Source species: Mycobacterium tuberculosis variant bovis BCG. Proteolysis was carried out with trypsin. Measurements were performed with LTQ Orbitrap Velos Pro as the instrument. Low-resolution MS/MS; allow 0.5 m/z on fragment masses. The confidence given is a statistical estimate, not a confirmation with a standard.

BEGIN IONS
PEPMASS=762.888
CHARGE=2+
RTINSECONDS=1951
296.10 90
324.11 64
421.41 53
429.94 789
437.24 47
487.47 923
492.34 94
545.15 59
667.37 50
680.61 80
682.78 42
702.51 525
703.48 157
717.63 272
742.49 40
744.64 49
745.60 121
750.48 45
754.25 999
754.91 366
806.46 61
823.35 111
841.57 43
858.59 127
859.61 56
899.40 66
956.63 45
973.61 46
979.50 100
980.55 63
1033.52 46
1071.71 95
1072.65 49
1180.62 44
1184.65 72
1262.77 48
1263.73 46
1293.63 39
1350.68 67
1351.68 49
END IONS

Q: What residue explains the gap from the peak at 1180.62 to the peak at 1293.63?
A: The interval measures 113.01 and matches leucine or isoleucine (L/I), residue mass 113.08.

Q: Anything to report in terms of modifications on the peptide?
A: Yes, specifically carbamidomethylation on C1.

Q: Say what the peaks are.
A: y4 at 492.34, y6 +PI at 702.51, y7 +R at 858.59, y7++ at 429.94, y8 +D at 973.61, y8++ at 487.47, b2 +C[Carbamidomethyl]Y at 324.11, b3 +L at 437.24, b5 +DD at 667.37, b6 +R at 823.35, b8 +PI at 1033.52, b9 +F at 1180.62, b10 +L at 1293.63, b11 +G at 1350.68, y7-NH3 at 841.57, y8-NH3 at 956.63, y9-NH3 at 1071.71, y10-NH3 at 1184.65, b6-NH3 at 806.46, a2 at 296.10, parent-H2O++ at 754.25, y6 isotope at 703.48, y7 isotope at 859.61, y9-NH3 isotope at 1072.65, b11 isotope at 1351.68

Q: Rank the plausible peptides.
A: C[Carbamidomethyl]YLDDRPIFLGR
Estimated confidence: very high

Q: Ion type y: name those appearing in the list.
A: y4, y6, y7 and y8.

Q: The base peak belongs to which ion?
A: What appears at m/z 754.25 is parent-H2O++, namely the whole peptide after loss of water.